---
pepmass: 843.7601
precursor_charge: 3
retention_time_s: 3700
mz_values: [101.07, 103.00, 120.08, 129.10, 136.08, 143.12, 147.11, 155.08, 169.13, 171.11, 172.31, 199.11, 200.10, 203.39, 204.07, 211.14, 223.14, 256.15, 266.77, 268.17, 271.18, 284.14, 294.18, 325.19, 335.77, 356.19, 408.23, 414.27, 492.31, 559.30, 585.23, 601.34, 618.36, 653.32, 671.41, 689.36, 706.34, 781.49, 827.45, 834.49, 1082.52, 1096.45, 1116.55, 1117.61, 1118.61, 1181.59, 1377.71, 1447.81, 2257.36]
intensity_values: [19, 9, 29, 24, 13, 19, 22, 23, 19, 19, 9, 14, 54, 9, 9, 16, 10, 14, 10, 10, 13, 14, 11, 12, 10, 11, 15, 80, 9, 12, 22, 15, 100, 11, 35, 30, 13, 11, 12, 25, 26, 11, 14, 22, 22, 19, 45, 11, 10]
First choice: GAAVGVGAQHSQDFSPWYGSIPGLK
Confidence: 90%
Elemental formula: C115H169N31O34
Theoretical neutral mass: 2528.2448 Da
Precursor error: +5.4 ppm
Bonds covered: 5 of 24
Protein: Pyruvate dehydrogenase E1 component subunit beta, mitochondrial (PDB1, P32473)
Residues: 155-179
Peptide ends: one end was not made by the enzyme
Order taken from the database: G1-A3, V4-S15, P16-Y18, G19-I21, P22-L24
Fragment ions: 147.11: y1+, 414.27: y4+, 671.41: y7+, 1117.61: y10+, 559.30: y10++, 200.10: b3+, 129.10: y1-H2O+, 101.07: a2+, 268.17: int IPG, 120.08: imm(F), 136.08: imm(Y), 1118.61: y10+ isotope

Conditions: Source species: Saccharomyces cerevisiae. Sample conditions: material: mitochondria; genotype: fmp40 deletion; method: Orbitrap Exploris 480, DDA positive mode. The protease here was trypsin. These are HCD spectra.